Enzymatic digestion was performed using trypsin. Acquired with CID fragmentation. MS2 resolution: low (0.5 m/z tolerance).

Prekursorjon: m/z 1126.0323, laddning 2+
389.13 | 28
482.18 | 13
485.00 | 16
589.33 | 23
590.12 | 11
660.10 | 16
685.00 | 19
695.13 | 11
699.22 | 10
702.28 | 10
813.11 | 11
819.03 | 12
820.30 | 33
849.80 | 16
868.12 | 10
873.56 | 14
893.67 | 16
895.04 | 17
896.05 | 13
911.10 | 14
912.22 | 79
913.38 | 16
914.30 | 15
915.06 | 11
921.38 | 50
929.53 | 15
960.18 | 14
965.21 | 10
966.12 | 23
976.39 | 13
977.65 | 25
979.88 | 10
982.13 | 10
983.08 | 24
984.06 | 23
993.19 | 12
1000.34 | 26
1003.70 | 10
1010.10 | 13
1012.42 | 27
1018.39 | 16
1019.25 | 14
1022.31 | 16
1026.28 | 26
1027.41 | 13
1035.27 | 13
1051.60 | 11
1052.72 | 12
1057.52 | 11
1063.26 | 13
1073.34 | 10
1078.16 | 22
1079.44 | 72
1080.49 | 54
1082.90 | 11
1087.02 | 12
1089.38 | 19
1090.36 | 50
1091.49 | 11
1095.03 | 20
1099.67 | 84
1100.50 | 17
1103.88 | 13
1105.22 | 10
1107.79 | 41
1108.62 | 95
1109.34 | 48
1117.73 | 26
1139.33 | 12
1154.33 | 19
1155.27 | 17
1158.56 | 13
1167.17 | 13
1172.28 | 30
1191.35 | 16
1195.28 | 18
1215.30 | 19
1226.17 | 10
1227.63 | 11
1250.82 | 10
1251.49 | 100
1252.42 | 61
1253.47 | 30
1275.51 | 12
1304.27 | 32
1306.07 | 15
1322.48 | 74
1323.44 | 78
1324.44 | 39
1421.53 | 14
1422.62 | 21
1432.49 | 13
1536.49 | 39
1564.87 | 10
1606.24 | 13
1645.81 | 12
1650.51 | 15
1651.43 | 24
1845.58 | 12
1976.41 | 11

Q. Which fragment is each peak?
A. 389.13 y3; 589.33 y5; 820.30 y7; 921.38 y8; 1022.31 y9; 1079.44 y10; 1251.49 y12; 1322.48 y13; 1421.53 y14; 1536.49 y15; 1650.51 y16; 1012.42 y20^2+; 1000.34 b10; 1057.52 b11; 1172.28 b12; 482.18 b5-H2O; 912.22 b9-NH3; 1154.33 b12-H2O; 1845.58 b19-NH3; 913.38 b9-NH3 isotope; 1080.49 y10 isotope; 1155.27 b12-H2O isotope; 1252.42 y12 isotope

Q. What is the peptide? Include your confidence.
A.
1) QVANSTNDVAGDGTTC[Carbamidomethyl]ATVLTR (confidence 0.99)